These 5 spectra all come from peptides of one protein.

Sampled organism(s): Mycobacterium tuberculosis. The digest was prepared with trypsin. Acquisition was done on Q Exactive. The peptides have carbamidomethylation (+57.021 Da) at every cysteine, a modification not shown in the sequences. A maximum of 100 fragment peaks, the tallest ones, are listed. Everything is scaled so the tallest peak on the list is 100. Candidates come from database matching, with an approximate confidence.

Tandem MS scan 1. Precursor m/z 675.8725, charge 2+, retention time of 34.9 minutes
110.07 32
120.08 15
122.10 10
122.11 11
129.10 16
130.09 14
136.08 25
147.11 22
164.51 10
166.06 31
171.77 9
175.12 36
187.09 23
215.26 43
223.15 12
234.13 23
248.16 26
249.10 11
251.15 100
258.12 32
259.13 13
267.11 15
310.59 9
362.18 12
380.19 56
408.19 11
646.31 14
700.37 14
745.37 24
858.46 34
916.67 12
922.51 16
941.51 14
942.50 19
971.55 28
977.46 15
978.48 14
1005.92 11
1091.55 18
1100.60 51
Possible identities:
1. LHELLVEVQDR (0.99)
Matched peaks:
* 251.15 = b2
* 380.19 = b3
* 1100.60 = y9
* 175.12 = y1
* 858.46 = y7
* 110.07 = imm. H
* 971.55 = y8
* 745.37 = y6
* 646.31 = y5
* 362.18 = b3-H2O
* 223.15 = a2

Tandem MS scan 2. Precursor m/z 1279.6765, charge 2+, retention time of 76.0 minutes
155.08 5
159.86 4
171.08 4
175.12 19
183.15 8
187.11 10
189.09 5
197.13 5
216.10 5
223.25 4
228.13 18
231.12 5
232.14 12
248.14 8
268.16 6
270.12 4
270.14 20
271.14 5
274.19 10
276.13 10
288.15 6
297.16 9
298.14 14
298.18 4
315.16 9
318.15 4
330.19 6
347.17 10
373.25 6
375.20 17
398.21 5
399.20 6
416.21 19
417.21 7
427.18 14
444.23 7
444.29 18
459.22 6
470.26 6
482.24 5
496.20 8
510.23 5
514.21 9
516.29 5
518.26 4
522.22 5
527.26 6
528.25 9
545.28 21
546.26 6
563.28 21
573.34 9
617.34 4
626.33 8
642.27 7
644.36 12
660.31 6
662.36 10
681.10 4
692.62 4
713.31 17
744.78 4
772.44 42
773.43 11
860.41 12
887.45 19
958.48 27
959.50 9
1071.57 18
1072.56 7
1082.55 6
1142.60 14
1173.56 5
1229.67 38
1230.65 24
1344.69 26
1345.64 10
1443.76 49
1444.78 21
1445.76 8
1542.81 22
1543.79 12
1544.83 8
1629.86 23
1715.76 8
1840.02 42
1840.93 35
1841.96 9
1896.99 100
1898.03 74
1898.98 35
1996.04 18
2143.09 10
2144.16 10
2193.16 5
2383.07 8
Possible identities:
1. TSVQFVGPLSVVDSALADQAEAVVR (0.99)
Matched peaks:
* 1896.99 = y19
* 1443.76 = y14
* 772.44 = y7
* 1229.67 = y12
* 958.48 = y9
* 1344.69 = y13
* 1629.86 = y16
* 1542.81 = y15
* 563.28 = b5
* 545.28 = b5-H2O
* 270.14 = b3-H2O
* 887.45 = y8
* 416.21 = b4
* 175.12 = y1
* 1071.57 = y10
* 228.13 = internal-VQ
* 1996.04 = y20
* 444.29 = y4
* 375.20 = internal-VQF
* 1142.60 = y11
* 276.13 = internal-QF
* 274.19 = y2
* 662.36 = b6
* 187.11 = internal-SV
* 315.16 = internal-SVQ
* 297.16 = internal-SVQ-H2O
* 573.34 = y5
* 248.14 = internal-QF-CO
* 373.25 = y3
* 546.26 = b5-NH3
* 288.15 = b3
* 268.16 = internal-GPL
* 189.09 = b2
* 155.08 = internal-GP
* 398.21 = b4-H2O
* 171.08 = b2-H2O
* 298.18 = internal-PLS

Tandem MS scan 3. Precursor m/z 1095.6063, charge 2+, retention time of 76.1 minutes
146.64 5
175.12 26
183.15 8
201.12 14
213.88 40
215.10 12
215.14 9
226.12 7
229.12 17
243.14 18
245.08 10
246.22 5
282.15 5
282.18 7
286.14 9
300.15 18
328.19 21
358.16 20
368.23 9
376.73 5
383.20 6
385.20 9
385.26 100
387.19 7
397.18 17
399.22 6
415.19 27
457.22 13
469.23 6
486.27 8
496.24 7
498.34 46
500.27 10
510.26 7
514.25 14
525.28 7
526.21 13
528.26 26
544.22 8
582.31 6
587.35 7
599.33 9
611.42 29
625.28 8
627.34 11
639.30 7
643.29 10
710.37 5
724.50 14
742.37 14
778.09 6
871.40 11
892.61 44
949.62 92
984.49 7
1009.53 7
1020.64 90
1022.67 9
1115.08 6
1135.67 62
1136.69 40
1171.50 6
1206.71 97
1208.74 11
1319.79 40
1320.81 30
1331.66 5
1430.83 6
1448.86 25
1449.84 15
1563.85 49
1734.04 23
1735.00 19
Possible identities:
1. VDLEGLDELADAGPALLLPLR (0.99)
Matched peaks:
* 385.26 = y3
* 1206.71 = y12
* 949.62 = y9
* 1020.64 = y10
* 1135.67 = y11
* 1563.85 = y15
* 498.34 = y4
* 892.61 = y8
* 1319.79 = y13
* 611.42 = y5
* 175.12 = y1
* 1448.86 = y14
* 328.19 = b3
* 358.16 = internal-DLE
* 243.14 = internal-LE
* 300.15 = internal-LEG
* 229.12 = internal-DL
* 724.50 = y6
* 742.37 = b7
* 201.12 = internal-DL-CO
* 514.25 = b5
* 457.22 = b4
* 215.10 = b2
* 627.34 = b6
* 871.40 = b8
* 245.08 = internal-DE
* 215.14 = internal-LE-CO
* 368.23 = y3-NH3
* 286.14 = internal-GLD
* 984.49 = b9
* 226.12 = internal-AGP
* 496.24 = b5-H2O
* 1430.83 = y14-H2O

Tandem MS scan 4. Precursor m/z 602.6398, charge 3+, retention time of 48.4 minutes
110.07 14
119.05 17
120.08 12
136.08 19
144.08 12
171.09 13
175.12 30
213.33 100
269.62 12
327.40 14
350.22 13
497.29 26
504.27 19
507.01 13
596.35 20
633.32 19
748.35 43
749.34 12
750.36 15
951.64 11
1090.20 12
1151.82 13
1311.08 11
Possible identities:
1. VLHFVYEGIDEETVR (0.99)
Matched peaks:
* 748.35 = y6
* 175.12 = y1
* 497.29 = b4
* 596.35 = b5
* 136.08 = imm. Y
* 633.32 = y5
* 504.27 = y4
* 110.07 = imm. H
* 350.22 = b3
* 120.08 = imm. F

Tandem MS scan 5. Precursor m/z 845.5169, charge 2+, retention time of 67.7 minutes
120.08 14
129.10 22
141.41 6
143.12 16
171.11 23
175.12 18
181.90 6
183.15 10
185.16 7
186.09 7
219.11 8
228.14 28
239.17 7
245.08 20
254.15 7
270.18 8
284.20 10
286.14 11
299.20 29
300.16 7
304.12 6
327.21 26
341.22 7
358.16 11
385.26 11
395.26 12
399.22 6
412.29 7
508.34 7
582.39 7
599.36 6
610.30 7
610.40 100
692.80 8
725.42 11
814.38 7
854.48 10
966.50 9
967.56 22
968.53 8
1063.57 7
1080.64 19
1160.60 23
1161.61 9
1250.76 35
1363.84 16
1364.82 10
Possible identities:
1. GLGVIGLLIEDPKPLR (0.99)
Matched peaks:
* 610.40 = b7
* 1250.76 = y11
* 228.14 = b3
* 327.21 = b4
* 171.11 = b2
* 967.56 = y8
* 245.08 = internal-ED
* 1080.64 = b11
* 175.12 = y1
* 1363.84 = y12
* 143.12 = a2
* 725.42 = y6
* 385.26 = y3
* 284.20 = internal-IGL
* 854.48 = y7

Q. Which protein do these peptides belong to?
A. Oxygen sensor histidine kinase response regulator DevS/DosS (devS, P9WGK3).

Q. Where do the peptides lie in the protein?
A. LHELLVEVQDR (27-37), VLHFVYEGIDEETVR (95-109), GLGVIGLLIEDPKPLR (117-132), VDLEGLDELADAGPALLLPLR (310-330), TSVQFVGPLSVVDSALADQAEAVVR (474-498).

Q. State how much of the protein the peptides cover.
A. The covered part amounts to 88 of 578 residues (15%).